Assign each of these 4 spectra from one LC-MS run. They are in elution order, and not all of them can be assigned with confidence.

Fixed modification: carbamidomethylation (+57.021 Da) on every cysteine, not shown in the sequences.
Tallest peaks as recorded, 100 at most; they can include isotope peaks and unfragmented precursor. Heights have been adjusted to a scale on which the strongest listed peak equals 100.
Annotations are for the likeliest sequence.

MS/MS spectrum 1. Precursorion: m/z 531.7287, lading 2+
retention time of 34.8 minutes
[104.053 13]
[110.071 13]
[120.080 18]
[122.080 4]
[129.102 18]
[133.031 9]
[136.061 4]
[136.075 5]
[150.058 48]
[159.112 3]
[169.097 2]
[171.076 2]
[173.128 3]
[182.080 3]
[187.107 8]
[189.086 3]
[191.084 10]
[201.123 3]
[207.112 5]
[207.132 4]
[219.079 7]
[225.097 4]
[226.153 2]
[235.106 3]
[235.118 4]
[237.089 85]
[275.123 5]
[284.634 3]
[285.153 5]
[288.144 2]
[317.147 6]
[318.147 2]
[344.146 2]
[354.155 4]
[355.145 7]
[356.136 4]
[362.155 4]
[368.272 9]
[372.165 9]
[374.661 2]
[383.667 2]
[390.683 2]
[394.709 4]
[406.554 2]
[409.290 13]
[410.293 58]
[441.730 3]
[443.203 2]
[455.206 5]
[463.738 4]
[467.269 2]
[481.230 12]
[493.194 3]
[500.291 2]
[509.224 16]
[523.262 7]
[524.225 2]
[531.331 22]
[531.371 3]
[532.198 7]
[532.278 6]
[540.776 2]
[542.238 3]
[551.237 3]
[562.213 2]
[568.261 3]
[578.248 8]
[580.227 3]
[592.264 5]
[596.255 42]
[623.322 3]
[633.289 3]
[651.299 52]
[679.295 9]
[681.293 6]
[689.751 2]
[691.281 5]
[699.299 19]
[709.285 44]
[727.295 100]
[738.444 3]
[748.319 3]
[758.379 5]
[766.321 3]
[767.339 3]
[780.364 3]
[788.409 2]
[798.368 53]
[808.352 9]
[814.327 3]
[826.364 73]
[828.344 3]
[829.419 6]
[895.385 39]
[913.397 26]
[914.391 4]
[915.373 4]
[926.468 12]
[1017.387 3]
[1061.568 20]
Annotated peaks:
104.053: immonium M
110.071: immonium H
120.080: immonium F
150.058: y1
159.112: internal VS-CO
169.097: internal VS-H2O
187.107: internal VS
207.112: a2
219.079: y2-H2O
225.097: internal SH
235.106: b2
237.089: y2
275.123: internal HH
318.147: y3-H2O
344.146: internal SHH-H2O
354.155: b3-H2O
355.145: b6-H2O(2+)
356.136: internal HSM
362.155: internal SHH
372.165: b3
455.206: internal HSMV
481.230: a4
493.194: internal HHSM
509.224: b4
568.261: a5
578.248: b5-H2O
596.255: b5
691.281: y6
699.299: a6
709.285: b6-H2O
727.295: b6
798.368: a7
808.352: b7-H2O
826.364: b7
828.344: y7
895.385: b8-H2O
913.397: b8
915.373: y8
Rank 1: FSHHSMVSM, secure, 99%

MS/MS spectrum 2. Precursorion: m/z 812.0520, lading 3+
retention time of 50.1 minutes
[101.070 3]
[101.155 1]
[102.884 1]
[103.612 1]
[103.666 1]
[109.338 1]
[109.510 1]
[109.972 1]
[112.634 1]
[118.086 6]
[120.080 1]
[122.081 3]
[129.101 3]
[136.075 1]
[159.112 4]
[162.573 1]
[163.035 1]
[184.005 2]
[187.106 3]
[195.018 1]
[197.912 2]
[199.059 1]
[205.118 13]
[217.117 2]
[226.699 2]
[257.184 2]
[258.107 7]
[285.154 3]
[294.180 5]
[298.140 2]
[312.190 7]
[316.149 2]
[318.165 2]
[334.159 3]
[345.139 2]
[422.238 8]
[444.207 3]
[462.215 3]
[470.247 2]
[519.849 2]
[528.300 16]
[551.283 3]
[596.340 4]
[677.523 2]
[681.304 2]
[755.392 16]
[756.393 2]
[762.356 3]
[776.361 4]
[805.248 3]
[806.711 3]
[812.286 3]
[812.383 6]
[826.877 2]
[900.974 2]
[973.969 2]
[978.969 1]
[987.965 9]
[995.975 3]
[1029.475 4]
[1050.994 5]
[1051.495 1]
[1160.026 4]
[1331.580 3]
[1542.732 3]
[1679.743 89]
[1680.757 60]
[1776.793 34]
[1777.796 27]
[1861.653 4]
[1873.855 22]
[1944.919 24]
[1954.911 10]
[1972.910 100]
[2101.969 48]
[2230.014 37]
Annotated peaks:
101.070: immonium Q
118.086: y1
136.075: immonium Y
187.106: y2-H2O
205.118: y2
258.107: internal QE
294.180: internal PPV
316.149: y3-H2O
334.159: y3
345.139: internal QES
422.238: internal PPVQ
444.207: y4-H2O
462.215: y4
551.283: internal PPVQE
755.392: y7
756.393: y7 13C
1029.475: y9-H2O
1050.994: b20(2+)
1051.495: b20(2+) 13C
1679.743: b16
1680.757: b16 13C
1776.793: b17
1777.796: b17 13C
1873.855: b18
1944.919: a19
1954.911: b19-H2O
1972.910: b19
2230.014: b21
Rank 1: TGDETGAKVERADGYEPPVQESV, probable, 90%

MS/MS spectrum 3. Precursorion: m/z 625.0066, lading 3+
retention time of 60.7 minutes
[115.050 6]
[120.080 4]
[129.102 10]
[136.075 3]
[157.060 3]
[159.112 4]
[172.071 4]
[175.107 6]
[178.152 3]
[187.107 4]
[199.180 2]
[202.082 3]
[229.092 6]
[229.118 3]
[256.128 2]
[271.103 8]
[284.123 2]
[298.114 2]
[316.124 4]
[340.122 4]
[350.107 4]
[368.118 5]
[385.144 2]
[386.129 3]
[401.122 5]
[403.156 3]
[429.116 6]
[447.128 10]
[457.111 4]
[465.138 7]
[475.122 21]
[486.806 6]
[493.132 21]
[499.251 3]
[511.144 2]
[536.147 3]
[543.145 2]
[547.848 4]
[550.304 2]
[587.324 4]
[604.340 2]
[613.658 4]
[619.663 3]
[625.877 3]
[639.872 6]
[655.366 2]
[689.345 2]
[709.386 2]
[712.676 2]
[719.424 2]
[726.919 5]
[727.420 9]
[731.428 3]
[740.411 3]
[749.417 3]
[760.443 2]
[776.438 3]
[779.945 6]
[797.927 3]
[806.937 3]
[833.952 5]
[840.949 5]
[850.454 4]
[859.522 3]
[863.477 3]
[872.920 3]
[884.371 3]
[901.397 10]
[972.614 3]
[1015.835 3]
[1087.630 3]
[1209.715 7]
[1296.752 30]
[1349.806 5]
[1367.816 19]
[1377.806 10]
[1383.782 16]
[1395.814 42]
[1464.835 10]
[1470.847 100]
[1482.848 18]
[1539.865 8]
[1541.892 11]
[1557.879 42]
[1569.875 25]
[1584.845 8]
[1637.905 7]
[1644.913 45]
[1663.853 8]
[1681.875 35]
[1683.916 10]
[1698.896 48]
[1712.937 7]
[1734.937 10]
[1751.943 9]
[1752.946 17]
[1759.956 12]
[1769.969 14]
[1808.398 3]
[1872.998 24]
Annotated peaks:
115.050: b2
159.112: internal SV-CO
172.071: internal GN
175.107: y2
187.107: internal SV
202.082: internal NS
229.092: b3
229.118: internal DI
256.128: internal PSA
298.114: b4-H2O
316.124: b4
385.144: b5-H2O
386.129: b5-NH3
403.156: b5
486.806: y9(2+)
499.251: internal PSAKD
726.919: y14-H2O(2+)
727.420: y14-NH3(2+)
731.428: y7
740.411: b15-NH3(2+)
797.927: b16-NH3(2+)
840.949: b17-H2O(2+)
859.522: y8
884.371: b10-NH3
901.397: b10
972.614: y9
1087.630: y10
1470.847: y14
1539.865: y15-H2O
1557.879: y15
1644.913: y16
1681.875: b17-NH3
1698.896: b17
1872.998: p
Rank 1: GGNSSPSAKDIKKILDSVG, secure, 99%

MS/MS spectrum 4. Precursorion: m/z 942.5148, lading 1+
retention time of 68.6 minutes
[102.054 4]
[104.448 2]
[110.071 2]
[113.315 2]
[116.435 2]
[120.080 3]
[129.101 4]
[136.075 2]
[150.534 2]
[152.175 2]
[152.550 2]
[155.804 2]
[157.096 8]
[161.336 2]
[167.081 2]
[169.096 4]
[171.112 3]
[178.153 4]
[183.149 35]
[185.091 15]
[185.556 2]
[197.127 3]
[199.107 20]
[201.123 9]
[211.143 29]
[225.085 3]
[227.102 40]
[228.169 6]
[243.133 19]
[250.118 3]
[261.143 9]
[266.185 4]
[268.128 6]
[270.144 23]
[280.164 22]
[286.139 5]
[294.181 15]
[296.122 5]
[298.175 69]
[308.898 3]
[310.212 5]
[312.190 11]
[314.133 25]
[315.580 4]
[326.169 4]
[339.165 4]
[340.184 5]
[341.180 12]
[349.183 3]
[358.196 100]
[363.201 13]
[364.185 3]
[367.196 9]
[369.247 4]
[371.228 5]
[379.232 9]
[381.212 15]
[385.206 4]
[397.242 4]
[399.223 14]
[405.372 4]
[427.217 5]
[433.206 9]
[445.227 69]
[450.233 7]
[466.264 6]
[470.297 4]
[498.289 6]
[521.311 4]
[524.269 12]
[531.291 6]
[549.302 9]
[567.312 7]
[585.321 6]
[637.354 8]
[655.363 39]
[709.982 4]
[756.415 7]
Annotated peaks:
102.054: immonium E
171.112: a2
199.107: b2
211.143: y2-H2O
296.122: internal SEP-H2O
298.175: b3
314.133: internal SEP
340.184: y3-H2O
358.196: y3
371.228: a4
381.212: b4-H2O
397.242: internal PVTV
399.223: b4
427.217: y4-H2O
445.227: y4
470.297: a5
498.289: b5
567.312: b6-H2O
585.321: b6
Rank 1: TPVTVSEPL, uncertain, 55%; or TPVTVSPEL, uncertain, 40%
The order of two neighbouring residues is in doubt.

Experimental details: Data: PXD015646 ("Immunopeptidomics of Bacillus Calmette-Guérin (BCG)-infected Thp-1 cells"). Experimental condition: organism: Homo sapiens infected with Mycobacterium bovis BCG; strain: THP-1; material: macrophage-like cells (PMA-differentiated); treatment: infection with BCG-GFP; extract: HLA class I-bound peptides (W6/32 immunoprecipitation); fraction: pooled odd HPLC fractions. The peptides went into the measurement without being digested by a protease. These spectra were measured on Orbitrap Fusion Lumos.